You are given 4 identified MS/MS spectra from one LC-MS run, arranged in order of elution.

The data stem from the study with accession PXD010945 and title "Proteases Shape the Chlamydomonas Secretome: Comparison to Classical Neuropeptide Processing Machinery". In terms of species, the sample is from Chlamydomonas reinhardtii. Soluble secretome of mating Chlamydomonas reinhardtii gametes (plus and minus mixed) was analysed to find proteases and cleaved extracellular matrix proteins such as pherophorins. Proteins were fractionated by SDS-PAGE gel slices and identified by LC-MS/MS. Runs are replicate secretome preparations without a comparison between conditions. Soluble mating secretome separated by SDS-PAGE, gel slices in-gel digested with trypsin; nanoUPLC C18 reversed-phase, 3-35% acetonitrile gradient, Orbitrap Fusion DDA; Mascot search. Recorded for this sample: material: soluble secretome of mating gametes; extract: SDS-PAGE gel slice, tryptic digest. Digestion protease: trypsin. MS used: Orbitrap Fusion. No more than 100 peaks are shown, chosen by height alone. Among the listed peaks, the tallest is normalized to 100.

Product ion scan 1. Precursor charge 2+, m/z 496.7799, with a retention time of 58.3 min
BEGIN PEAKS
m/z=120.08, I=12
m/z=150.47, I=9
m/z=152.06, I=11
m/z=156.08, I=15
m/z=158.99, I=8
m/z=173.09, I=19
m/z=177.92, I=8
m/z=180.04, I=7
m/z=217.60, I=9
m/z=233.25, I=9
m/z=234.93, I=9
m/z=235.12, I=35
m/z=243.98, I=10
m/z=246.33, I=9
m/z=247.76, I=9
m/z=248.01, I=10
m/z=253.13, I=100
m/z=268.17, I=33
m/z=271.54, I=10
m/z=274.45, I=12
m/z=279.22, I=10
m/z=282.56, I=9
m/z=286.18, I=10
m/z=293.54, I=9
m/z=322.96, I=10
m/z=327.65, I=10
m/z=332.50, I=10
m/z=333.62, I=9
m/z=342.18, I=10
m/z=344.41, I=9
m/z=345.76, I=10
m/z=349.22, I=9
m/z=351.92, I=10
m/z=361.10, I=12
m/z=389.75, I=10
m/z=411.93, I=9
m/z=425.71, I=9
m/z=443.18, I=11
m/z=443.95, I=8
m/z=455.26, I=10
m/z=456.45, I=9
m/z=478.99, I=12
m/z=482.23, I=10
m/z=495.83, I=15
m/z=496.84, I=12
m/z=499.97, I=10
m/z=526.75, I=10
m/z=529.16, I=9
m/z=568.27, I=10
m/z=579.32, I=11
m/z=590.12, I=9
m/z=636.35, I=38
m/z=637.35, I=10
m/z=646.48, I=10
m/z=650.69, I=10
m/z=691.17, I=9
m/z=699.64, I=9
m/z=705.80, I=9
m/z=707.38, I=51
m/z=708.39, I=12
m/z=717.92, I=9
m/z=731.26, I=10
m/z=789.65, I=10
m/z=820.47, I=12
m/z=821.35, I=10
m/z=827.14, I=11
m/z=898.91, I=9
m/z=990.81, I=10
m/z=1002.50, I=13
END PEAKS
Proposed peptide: ATLLAFSNR
Certainty: 85%
Alternative assignments: something unlisted (confidence 15%)
Fragment annotation:
707.38,y6
820.47,y7
173.09,b2
286.18,b3
253.13,y4-H2O 2+
268.17,b3-H2O
120.08,F immonium
708.39,y6 isotope

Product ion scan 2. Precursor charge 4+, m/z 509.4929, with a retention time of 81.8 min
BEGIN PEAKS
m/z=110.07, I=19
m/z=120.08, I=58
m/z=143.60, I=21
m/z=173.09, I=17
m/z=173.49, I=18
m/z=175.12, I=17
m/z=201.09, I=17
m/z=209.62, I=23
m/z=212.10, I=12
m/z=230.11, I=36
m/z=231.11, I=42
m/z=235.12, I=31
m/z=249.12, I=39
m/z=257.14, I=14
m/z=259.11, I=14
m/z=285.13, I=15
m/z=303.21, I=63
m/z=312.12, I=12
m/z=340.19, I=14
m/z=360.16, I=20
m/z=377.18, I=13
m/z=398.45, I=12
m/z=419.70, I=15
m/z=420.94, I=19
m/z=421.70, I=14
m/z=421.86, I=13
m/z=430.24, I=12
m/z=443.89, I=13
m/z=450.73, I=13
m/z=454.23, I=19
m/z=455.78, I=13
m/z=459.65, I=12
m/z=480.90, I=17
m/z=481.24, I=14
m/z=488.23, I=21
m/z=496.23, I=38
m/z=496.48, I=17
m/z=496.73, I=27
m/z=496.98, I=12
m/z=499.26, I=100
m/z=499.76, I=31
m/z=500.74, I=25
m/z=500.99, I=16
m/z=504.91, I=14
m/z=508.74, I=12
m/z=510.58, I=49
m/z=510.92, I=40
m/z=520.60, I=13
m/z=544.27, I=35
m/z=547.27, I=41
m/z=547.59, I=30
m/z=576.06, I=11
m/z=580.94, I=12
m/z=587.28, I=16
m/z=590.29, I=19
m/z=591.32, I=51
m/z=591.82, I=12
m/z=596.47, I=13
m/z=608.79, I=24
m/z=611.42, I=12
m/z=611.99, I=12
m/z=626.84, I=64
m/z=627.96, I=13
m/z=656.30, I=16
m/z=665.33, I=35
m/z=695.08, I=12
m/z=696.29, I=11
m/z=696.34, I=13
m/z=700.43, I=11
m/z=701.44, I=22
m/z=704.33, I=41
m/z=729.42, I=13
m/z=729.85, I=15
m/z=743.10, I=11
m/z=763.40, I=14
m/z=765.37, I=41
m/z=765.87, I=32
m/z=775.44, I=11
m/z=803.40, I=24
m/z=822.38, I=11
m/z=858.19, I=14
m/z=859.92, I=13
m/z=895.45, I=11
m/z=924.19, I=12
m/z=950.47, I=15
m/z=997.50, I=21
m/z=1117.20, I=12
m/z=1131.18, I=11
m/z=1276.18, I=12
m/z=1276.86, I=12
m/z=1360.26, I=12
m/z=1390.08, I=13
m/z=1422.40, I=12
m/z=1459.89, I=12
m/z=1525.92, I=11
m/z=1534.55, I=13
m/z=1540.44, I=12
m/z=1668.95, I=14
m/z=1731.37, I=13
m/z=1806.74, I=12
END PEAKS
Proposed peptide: EFTQAEIEHFVNGDDKR
Certainty: 99%
Fragment annotation:
175.12,y1
303.21,y2
209.62,y3 2+
590.29,y5
704.33,y6
803.40,y7
950.47,y8
544.27,y9 2+
608.79,y10 2+
665.33,y11 2+
443.89,y11 3+
729.85,y12 2+
765.37,y13 2+
143.60,y2-NH3 2+
259.11,b2-H2O
360.16,b3-H2O
249.12,a2
377.18,int(FTQ)
110.07,H immonium
120.08,F immonium
765.87,y13 2+ isotope

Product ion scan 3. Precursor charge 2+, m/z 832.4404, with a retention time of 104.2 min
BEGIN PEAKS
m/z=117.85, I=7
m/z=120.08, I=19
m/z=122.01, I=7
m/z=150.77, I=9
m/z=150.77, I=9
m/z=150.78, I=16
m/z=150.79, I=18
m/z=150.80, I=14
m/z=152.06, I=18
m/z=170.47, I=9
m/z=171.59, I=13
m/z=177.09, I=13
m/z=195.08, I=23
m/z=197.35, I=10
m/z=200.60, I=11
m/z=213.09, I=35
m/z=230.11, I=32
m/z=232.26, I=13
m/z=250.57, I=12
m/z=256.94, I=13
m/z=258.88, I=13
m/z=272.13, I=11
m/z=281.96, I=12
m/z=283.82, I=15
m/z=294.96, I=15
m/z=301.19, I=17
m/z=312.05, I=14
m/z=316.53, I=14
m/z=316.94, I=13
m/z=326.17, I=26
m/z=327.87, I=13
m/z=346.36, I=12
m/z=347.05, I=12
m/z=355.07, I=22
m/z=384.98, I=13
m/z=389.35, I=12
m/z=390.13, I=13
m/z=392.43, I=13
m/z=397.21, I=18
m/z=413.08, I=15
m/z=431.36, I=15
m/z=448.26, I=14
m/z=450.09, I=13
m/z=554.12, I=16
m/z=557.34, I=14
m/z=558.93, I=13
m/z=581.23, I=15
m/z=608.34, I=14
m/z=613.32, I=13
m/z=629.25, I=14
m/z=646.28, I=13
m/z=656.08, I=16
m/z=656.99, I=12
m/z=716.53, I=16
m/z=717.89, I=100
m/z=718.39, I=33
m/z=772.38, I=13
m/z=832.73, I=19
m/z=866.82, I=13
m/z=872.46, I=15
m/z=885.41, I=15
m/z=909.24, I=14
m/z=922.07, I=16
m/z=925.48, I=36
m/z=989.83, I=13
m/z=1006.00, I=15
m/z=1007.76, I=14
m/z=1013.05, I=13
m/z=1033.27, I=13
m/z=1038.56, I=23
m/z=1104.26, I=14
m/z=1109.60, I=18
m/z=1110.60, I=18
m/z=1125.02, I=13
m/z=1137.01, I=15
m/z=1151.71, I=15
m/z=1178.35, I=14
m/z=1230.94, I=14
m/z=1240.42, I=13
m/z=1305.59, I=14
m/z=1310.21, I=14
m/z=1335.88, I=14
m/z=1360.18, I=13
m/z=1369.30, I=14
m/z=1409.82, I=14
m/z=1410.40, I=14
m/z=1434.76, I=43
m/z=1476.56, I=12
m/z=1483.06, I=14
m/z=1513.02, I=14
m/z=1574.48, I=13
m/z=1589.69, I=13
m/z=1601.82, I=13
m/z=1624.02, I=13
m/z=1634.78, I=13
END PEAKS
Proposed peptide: TQPDLAIM(ox)AVNTFVK
Certainty: 90%
Fragment annotation:
608.34,y5
925.48,y8
1038.56,y9
1109.60,y10
1434.76,y13
717.89,y13 2+
230.11,b2
213.09,b2-NH3
326.17,int(PDL)
397.21,int(PDLA)
120.08,F immonium
718.39,y13 2+ isotope
1110.60,y10 isotope

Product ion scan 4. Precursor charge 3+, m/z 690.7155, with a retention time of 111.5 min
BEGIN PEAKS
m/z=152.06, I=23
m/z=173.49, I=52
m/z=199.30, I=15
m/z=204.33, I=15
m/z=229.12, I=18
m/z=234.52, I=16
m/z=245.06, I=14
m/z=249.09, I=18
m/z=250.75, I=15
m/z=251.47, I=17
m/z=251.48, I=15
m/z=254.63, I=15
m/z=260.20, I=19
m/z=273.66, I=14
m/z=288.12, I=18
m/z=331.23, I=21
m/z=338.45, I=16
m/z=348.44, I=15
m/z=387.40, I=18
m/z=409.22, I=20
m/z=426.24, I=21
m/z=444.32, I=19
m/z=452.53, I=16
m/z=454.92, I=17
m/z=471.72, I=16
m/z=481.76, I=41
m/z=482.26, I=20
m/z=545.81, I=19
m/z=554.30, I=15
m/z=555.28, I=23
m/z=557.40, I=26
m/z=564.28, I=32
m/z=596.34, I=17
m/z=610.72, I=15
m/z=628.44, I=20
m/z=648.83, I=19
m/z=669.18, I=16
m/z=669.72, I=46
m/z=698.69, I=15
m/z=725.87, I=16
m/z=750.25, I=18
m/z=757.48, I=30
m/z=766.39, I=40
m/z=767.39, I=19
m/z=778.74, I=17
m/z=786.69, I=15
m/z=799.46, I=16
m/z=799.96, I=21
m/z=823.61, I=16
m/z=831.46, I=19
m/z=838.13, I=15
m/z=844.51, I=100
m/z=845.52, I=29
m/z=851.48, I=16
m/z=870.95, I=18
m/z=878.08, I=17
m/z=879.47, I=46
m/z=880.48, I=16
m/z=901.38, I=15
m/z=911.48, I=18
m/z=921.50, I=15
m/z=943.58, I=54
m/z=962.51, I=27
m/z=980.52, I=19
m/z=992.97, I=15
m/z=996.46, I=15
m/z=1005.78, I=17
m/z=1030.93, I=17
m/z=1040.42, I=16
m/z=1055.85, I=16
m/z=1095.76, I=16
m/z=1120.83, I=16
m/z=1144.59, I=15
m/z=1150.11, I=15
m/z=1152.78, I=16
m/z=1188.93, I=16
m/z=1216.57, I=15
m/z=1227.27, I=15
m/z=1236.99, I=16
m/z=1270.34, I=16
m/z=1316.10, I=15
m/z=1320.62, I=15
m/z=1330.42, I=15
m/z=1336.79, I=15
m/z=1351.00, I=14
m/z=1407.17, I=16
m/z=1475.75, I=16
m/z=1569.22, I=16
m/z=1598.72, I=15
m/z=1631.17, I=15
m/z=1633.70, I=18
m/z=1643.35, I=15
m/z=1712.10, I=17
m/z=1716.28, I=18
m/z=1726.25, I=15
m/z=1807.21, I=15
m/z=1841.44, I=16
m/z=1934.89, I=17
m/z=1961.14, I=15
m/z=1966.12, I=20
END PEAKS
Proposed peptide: VATHPPYITM(ox)VSEAILALK
Certainty: 99%
Fragment annotation:
260.20,y2
331.23,y3
444.32,y4
557.40,y5
628.44,y6
757.48,y7
844.51,y8
943.58,y9
545.81,y10 2+
596.34,y11 2+
831.46,y15 2+
409.22,b4
766.39,b7
879.47,b8
980.52,b9
564.28,b10 2+
962.51,b18 2+
799.46,y15-CH4SO 2+
481.76,b9-H2O 2+
555.28,b10-H2O 2+
851.48,a8
288.12,int(SEA)
482.26,b9-H2O 2+ isotope
767.39,b7 isotope
799.96,y15-CH4SO 2+ isotope
845.52,y8 isotope
880.48,b8 isotope